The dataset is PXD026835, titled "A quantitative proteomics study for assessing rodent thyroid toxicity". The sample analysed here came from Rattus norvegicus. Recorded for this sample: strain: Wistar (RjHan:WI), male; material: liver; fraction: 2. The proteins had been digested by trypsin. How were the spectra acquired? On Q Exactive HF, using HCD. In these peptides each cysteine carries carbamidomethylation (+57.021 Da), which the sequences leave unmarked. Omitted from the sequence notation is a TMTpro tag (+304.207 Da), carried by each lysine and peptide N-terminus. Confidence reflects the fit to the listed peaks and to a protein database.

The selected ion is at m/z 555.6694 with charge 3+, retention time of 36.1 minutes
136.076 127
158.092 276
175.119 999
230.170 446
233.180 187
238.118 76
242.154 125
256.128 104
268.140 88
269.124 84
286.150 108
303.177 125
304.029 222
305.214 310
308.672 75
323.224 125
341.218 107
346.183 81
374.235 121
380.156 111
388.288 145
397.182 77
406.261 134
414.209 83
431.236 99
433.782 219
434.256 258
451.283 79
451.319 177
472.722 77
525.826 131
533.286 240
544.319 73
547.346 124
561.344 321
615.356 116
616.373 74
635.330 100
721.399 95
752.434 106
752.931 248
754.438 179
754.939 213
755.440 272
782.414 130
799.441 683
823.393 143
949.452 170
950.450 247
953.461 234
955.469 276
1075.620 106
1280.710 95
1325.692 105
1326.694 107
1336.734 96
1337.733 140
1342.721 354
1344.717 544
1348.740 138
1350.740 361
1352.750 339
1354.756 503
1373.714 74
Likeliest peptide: EKPSAIQQR
Match probability: 0.99
PTMs: only the fixed ones; Molecular formula: C60[13C]14H127N17[15N]4O21; Mass error: -0.2 ppm; Explained intensity: 35%; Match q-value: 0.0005; Order taken from the database: P3-S4
Assigned peaks:
| m/z | ion |
|---|---|
| 158.092 | y1-NH3 |
| 175.119 | y1 |
| 238.118 | int PSA-H2O |
| 256.128 | int PSA |
| 286.150 | y2-NH3 |
| 303.177 | y2 |
| 305.214 | whole tag |
| 406.261 | a1 |
| 414.209 | y3-NH3 |
| 431.236 | y3 |
| 433.782 | b2(2+) |
| 434.256 | b1 |
| 525.826 | b4(2+) |
| 544.319 | y4 |
| 561.344 | b5(2+) |
| 615.356 | y5 |
| 616.373 | y8(2+) |
| 782.414 | y7-NH3 |
| 799.441 | y7 |